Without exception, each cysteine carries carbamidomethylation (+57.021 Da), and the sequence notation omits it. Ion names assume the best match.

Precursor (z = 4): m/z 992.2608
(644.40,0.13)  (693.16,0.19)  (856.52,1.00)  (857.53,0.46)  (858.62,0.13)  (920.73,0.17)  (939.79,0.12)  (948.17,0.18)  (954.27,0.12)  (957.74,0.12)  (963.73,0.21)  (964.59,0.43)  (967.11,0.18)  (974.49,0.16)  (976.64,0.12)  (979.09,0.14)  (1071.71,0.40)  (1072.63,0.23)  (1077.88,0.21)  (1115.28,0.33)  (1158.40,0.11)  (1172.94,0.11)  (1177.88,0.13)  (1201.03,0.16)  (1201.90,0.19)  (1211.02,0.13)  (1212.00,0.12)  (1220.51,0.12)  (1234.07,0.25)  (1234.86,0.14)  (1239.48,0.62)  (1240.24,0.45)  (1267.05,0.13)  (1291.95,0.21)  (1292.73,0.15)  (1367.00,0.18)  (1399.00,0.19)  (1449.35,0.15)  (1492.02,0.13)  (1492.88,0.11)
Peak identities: nothing assigned
Top hit: not identified

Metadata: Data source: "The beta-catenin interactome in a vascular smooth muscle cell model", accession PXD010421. The sample comes from Rattus norvegicus. Experimental condition: strain: A10 (ATCC CRL-1476); material: aortic vascular smooth muscle cells; medium: high glucose DMEM with 10% fetal bovine serum; treatment: rabbit serum control pull-down; extract: immunoprecipitate eluate. enzyme=trypsin. Spectra were acquired by CID fragmentation; the instrument was LTQ Orbitrap Elite. Fragment tolerance: 0.5 m/z.